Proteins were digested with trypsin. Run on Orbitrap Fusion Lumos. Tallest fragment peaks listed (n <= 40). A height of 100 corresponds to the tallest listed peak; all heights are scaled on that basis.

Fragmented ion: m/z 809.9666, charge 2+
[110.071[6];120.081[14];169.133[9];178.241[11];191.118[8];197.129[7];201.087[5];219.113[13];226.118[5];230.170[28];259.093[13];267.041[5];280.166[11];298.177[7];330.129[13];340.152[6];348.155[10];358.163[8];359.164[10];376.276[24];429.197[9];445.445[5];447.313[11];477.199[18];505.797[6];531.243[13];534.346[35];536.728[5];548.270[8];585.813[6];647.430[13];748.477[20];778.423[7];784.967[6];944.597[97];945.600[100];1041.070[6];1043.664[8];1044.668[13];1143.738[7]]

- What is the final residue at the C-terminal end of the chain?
  K = lysine.

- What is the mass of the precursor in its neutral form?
  1617.919 Da, calculated as (m/z − 1.00728) × 2.

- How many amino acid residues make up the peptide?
  13 residues.

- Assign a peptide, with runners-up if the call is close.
  FAEEVVPVTISAK(tmt) [high]

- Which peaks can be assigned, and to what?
  120.081 (immonium F), 169.133 (internal-VP-CO), 191.118 (a2), 197.129 (internal-VP), 201.087 (internal-AE), 219.113 (b2), 230.170 (whole tag), 259.093 (internal-EE), 280.166 (internal-PVT-H2O), 298.177 (internal-PVT), 330.129 (internal-AEE), 340.152 (internal-EEV-H2O), 348.155 (b3), 358.163 (internal-EEV), 376.276 (y1), 429.197 (internal-AEEV), 447.313 (y2), 477.199 (b4), 534.346 (y3), 647.430 (y4), 748.477 (y5), 944.597 (y7), 945.600 (y7 M+1), 1043.664 (y8)